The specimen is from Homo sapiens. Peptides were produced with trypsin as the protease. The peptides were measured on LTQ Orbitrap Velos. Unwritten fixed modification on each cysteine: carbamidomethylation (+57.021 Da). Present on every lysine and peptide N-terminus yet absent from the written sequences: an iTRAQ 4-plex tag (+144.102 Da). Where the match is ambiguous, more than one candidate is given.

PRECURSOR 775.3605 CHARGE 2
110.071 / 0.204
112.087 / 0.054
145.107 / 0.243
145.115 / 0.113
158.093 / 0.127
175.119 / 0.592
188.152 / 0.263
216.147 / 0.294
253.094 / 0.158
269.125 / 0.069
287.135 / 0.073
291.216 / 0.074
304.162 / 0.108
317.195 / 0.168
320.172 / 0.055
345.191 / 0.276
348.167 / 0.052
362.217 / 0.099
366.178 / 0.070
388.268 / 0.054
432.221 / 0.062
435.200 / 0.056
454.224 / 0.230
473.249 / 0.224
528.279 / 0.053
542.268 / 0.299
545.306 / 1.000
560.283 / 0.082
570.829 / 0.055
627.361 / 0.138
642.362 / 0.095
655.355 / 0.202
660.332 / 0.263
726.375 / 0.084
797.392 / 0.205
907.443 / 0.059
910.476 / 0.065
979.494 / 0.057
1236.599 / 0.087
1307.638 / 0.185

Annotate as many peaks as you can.
mz,ion
110.071,immonium H
112.087,immonium R-17
158.093,y1-17
175.119,y1
188.152,a1
216.147,b1
253.094,int(HD)
287.135,y2-17
304.162,y2
317.195,a2
345.191,b2
366.178,int(LHD)
432.221,y3
454.224,b7-98^2
473.249,b3
528.279,y4-17
542.268,b4-98
545.306,y4
655.355,b5-98
660.332,y5
726.375,p-98^2
797.392,y6
907.443,b7-98
910.476,y7
979.494,y8-98
1236.599,y10-98

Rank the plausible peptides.
AEQS(+79.97)LHDLQER, almost certain